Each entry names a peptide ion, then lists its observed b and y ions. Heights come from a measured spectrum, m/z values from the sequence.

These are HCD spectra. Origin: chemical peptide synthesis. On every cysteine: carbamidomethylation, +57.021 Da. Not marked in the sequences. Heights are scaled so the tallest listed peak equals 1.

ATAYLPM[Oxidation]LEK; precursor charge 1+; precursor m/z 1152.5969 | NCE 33
<pre>
633.328:1.00 = y5;
407.193:0.18 = b4;
389.239:0.14 = y3;
746.412:0.10 = y6;
520.277:0.08 = b5;
244.129:0.06 = b3;
276.155:0.04 = y2;
536.275:0.04 = y4;
909.475:0.04 = y7;
147.113:0.02 = y1;
617.329:0.02 = b6;
764.365:0.02 = b7;
980.512:0.02 = y8;
173.092:0.01 = b2
</pre>

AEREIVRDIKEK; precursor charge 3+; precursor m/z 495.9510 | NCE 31
<pre>
670.370:1.00 = b11++;
605.849:0.90 = b10++;
485.259:0.55 = b8++;
147.113:0.44 = y1;
276.155:0.12 = y2;
500.811:0.09 = y8++;
427.746:0.08 = b7++;
486.231:0.08 = b4;
517.334:0.08 = y4;
541.801:0.08 = b9++;
599.315:0.06 = b5;
565.332:0.04 = y9++;
201.087:0.03 = b2;
357.188:0.03 = b3;
404.250:0.03 = y3;
632.361:0.03 = y5;
300.161:0.02 = b5++
</pre>

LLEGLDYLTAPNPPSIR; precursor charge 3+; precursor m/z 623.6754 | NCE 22
<pre>
390.722:1.00 = y7++;
780.436:0.56 = y7;
569.341:0.34 = y5;
227.175:0.18 = b2;
285.174:0.11 = y5++;
426.240:0.11 = y8++;
804.414:0.11 = b7;
1089.583:0.10 = b10;
683.383:0.08 = y6;
821.925:0.07 = y15++;
851.473:0.07 = y8;
952.521:0.07 = y9;
472.288:0.05 = y4;
917.498:0.05 = b8;
1018.546:0.05 = b9;
356.218:0.03 = b3;
526.324:0.03 = b5;
533.306:0.03 = y10++;
641.350:0.03 = b6;
175.119:0.02 = y1;
413.239:0.02 = b4;
1065.605:0.02 = y10
</pre>

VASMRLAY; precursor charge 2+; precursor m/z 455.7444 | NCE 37
<pre>
740.376:1.00 = y6;
811.413:0.77 = y7;
171.113:0.21 = b2;
182.081:0.12 = y1;
653.344:0.12 = y5;
545.286:0.07 = b5;
522.303:0.06 = y4;
658.370:0.03 = b6;
729.408:0.03 = b7;
253.118:0.02 = y2;
258.145:0.02 = b3
</pre>

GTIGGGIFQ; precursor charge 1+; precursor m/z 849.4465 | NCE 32
<pre>
294.145:1.00 = y2;
147.076:0.31 = y1;
443.225:0.24 = b6;
556.309:0.11 = b7;
578.293:0.10 = y6;
329.182:0.06 = b4;
386.203:0.05 = b5;
464.250:0.05 = y4;
521.272:0.04 = y5;
691.377:0.04 = y7;
159.076:0.03 = b2;
272.160:0.03 = b3;
703.377:0.03 = b8
</pre>

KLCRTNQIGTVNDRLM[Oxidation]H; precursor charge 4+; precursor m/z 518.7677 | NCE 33
<pre>
156.077:1.00 = y1;
451.237:0.27 = b7++;
529.756:0.25 = y9++;
648.656:0.15 = y16+++;
801.367:0.15 = y6;
610.961:0.13 = y15+++;
507.779:0.11 = b8++;
586.814:0.10 = b10++;
552.958:0.09 = b14+++;
639.665:0.09 = b16+++;
1058.505:0.09 = y9;
286.652:0.07 = y4++;
536.290:0.07 = b9++;
590.653:0.07 = b15+++;
450.721:0.06 = y7++;
501.245:0.06 = y8++;
586.298:0.06 = y10++;
900.436:0.06 = y7;
901.467:0.06 = b7;
687.324:0.05 = y5;
750.883:0.05 = b13++;
242.186:0.04 = b2;
303.112:0.04 = y2;
401.187:0.04 = y6++;
416.196:0.03 = y3;
572.297:0.03 = y4;
279.663:0.02 = b4++;
344.166:0.02 = y5++;
636.348:0.02 = b11++;
693.370:0.02 = b12++;
1001.483:0.02 = y8;
402.217:0.01 = b3;
659.366:0.01 = b5
</pre>

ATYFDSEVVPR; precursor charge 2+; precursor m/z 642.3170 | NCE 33
<pre>
801.410:1.00 = y7;
948.479:0.87 = y8;
686.383:0.55 = y6;
272.172:0.35 = y2;
1111.542:0.30 = y9;
470.309:0.22 = y4;
371.240:0.14 = y3;
599.351:0.13 = y5;
173.092:0.11 = b2;
175.119:0.09 = y1;
336.155:0.04 = b3;
556.275:0.02 = y9++
</pre>

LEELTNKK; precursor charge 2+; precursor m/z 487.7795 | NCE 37
<pre>
732.425:1.00 = y6;
147.113:0.93 = y1;
243.134:0.87 = b2;
490.298:0.60 = y4;
861.468:0.59 = y7;
603.382:0.45 = y5;
275.208:0.35 = y2;
389.251:0.34 = y3;
372.177:0.20 = b3
</pre>

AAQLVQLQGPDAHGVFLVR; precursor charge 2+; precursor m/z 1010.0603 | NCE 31
<pre>
271.140:1.00 = b3;
384.224:0.79 = b4;
1167.627:0.76 = y11;
483.293:0.39 = b5;
898.526:0.39 = y8;
1408.770:0.31 = y13;
1295.686:0.30 = y12;
1110.605:0.29 = y10;
1536.828:0.28 = y14;
690.430:0.23 = y6;
175.119:0.18 = y1;
611.351:0.17 = b6;
534.340:0.16 = y4;
724.435:0.15 = b7;
827.489:0.15 = y7;
1635.897:0.11 = y15;
143.081:0.09 = b2;
387.271:0.09 = y3;
274.187:0.07 = y2;
704.888:0.05 = y13++;
768.918:0.05 = y14++;
818.452:0.05 = y15++;
633.408:0.04 = y5;
584.317:0.03 = y11++;
852.494:0.03 = b8;
874.994:0.03 = y16++;
909.515:0.03 = b9;
1329.691:0.03 = b13;
555.806:0.02 = y10++;
939.023:0.02 = y17++;
1013.553:0.02 = y9;
1748.981:0.02 = y16;
648.346:0.01 = y12++;
1485.781:0.01 = b15
</pre>